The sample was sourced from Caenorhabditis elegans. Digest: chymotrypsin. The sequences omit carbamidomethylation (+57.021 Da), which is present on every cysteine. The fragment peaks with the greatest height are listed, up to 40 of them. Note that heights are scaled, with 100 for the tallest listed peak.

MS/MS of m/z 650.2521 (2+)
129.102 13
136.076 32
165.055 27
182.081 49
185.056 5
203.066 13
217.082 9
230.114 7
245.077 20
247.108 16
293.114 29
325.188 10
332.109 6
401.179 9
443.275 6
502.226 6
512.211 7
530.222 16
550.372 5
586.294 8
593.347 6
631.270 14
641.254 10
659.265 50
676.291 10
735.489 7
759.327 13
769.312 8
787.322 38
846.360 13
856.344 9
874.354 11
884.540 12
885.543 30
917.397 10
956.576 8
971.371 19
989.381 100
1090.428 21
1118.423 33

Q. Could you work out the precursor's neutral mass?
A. Result 1298.490 Da; calc: (m/z − 1.00728) × 2.

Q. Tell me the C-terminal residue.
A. The residue is tyrosine (Y).

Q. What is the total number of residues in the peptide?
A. Length: 10 residues.

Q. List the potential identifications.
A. ERDEEQSDEY (prob. 99%)

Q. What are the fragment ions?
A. 136.076 imm. Y; 182.081 y1+; 185.056 internal SD-H2O; 203.066 internal SD; 217.082 internal DE-CO; 245.077 internal DE; 293.114 y2-H2O+; 332.109 internal SDE; 401.179 b3+; 502.226 a4+; 512.211 b4-H2O+; 530.222 b4+; 631.270 a5+; 659.265 b5+; 759.327 a6+; 769.312 b6-H2O+; 787.322 b6+; 846.360 a7+; 856.344 b7-H2O+; 874.354 b7+; 971.371 b8-H2O+; 989.381 b8+; 1090.428 a9+; 1118.423 b9+

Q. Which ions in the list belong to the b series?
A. b3, b4, b5, b6, b7, b8 and b9.

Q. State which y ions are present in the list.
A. y1.